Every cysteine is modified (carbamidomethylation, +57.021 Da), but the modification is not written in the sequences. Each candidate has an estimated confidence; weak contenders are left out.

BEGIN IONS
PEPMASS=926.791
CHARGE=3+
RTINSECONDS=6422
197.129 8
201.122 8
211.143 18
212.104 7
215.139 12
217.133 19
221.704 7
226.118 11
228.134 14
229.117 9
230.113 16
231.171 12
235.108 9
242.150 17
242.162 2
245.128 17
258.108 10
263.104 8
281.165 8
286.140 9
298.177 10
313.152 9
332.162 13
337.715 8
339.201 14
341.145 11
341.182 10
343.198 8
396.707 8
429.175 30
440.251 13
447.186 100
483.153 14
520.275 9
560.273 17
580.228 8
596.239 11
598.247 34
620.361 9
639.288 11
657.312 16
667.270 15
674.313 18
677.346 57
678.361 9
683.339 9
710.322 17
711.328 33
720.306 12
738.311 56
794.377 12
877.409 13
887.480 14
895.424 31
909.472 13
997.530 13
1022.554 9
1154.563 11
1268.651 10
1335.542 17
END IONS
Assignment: DGYM[+15.9949]LAAPGGEGAEITTIQPLPFSDLV
Confidence: 90%
Modified residues: oxidation on M4
Molecular formula: C124H192N28O42S
Calculated monoisotopic mass: 2777.3470 Da
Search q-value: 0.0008
From protein: 60S ribosomal protein L21 (PTTT1_LOCUS7549, A0A8J9S110)
Observed mass: 2777.351 Da
Order not fixed by the main ion series: D1-M4, P8-E14, I15-Q19, P20-L21, P22-D25, L26-V27
Annotation:
- 212.104: int(PGG)
- 226.118: int(APG)
- 231.171: y2+
- 258.108: int(EGA)
- 332.162: int(M[+15.9949]LA)
- 339.201: int(IQP)
- 341.145: int(PGGE)
- 343.198: int(TIQ)
- 440.251: int(TIQP)
- 447.186: int(PFSD)
- 483.153: b4+
- 560.273: int(PFSDL)
- 596.239: b5+
- 667.270: b6+
- 674.313: b7-CH4SO+
- 677.346: y6+
- 720.306: b7-H2O+
- 738.311: b7+
- 887.480: y8+
- 997.530: y9-H2O+
- 1335.542: b14+

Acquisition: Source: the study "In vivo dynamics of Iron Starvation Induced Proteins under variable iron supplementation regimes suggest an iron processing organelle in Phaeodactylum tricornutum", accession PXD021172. The sample was sourced from Phaeodactylum tricornutum. Recorded for this sample: material: cells. Proteins were cut into peptides with trypsin. The instrument in this experiment was Q Exactive Plus.